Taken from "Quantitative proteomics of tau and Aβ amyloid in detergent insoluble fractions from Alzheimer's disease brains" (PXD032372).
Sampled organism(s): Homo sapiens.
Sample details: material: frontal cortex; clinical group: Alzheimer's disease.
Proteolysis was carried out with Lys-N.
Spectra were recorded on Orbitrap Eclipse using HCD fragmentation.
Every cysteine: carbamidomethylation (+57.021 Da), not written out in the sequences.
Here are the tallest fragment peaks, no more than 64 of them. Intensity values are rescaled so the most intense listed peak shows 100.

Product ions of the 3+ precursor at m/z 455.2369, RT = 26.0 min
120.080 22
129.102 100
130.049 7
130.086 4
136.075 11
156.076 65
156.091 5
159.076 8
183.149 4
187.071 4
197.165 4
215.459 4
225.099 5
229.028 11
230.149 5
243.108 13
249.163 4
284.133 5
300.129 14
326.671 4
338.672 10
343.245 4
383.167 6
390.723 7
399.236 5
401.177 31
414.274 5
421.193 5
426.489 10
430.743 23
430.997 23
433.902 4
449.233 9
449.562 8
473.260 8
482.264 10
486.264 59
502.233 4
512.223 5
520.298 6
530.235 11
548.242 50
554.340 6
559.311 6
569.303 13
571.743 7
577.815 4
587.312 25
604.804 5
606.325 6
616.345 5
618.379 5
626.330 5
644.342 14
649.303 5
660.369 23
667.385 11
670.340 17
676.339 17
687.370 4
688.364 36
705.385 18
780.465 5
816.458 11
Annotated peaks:
ion	m/z
y1	156.076
y2	243.108
y3	300.129
y4	401.177
y5	548.242
y6	676.339
y6++	338.672
b4	486.264
b5	587.312
b6	688.364
b7	816.458
b8++	482.264
y2-H2O	225.099
y4-H2O	383.167
y5-H2O	530.235
b5-H2O	569.303
b8-H2O++	473.260
a3	343.245
a6	660.369
precursor-H2O+++	449.233
precursor-NH3+++	449.562
int TG	159.076
int TK	230.149
immonium F	120.080
Proposed sequence: RLTDTTKFTGSH, secure, 99%
PTMs: none
Formula: C58H94N18O20
Calculated monoisotopic mass: 1362.6892 Da
Protein: Tubulin polymerization-promoting protein (TPPP, O94811)
Taxon: Homo sapiens
Observed mass: 1362.689 Da